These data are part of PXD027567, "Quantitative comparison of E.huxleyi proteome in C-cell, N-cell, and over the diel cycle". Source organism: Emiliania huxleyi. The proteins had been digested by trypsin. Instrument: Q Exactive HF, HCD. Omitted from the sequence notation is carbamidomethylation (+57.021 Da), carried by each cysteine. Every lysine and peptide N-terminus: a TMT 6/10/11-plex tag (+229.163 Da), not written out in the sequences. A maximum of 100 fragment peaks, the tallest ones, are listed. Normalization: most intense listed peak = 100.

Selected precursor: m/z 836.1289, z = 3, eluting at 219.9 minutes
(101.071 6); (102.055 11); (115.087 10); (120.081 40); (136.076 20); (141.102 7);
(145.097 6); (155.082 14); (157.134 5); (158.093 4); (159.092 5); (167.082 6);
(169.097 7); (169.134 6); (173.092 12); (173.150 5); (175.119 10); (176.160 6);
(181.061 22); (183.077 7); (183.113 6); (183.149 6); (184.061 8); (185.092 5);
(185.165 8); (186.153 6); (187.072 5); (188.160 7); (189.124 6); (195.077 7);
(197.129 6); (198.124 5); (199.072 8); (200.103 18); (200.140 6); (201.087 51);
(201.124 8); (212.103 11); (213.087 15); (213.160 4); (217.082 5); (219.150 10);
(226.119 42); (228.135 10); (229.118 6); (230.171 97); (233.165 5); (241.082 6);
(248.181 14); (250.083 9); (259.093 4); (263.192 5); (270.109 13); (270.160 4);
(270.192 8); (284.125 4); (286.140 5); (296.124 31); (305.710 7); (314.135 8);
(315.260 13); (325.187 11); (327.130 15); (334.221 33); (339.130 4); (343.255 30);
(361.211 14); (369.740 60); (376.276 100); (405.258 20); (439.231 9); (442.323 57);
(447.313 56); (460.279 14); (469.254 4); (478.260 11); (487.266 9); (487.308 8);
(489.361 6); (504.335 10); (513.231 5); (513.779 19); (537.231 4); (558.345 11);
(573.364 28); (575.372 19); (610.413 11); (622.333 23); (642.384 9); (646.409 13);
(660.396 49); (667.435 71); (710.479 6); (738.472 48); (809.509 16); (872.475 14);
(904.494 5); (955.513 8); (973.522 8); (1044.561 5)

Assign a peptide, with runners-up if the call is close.
MVLSPDTAQALFVEEAQAK, 99%

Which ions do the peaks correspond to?
y1+ at 376.276, y2+ at 447.313, y3+ at 575.372, y4+ at 646.409, y6+ at 904.494, b1+ at 361.211, b2+ at 460.279, b3+ at 573.364, b4+ at 660.396, b6+ at 872.475, b7+ at 973.522, b8+ at 1044.561, y3-NH3+ at 558.345, b4-H2O+ at 642.384, b7-H2O+ at 955.513, internal PDT-H2O at 296.124, internal PDT at 314.135, internal PDTAQ at 513.231, imm Q at 101.071, imm E at 102.055, imm F at 120.081, whole tag at 230.171

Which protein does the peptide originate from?
Tic110 (Tic110, R1ELU4), residues 666 to 684 (other genes whose proteins hold it: 1).

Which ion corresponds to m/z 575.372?
m/z 575.372 is identified as y3+, representing the last 3 residues (QAK), charge 1+.

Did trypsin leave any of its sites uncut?
No missed cleavages.

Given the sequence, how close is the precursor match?
That is an error of +3.8 ppm, since the calculated m/z is 836.1258.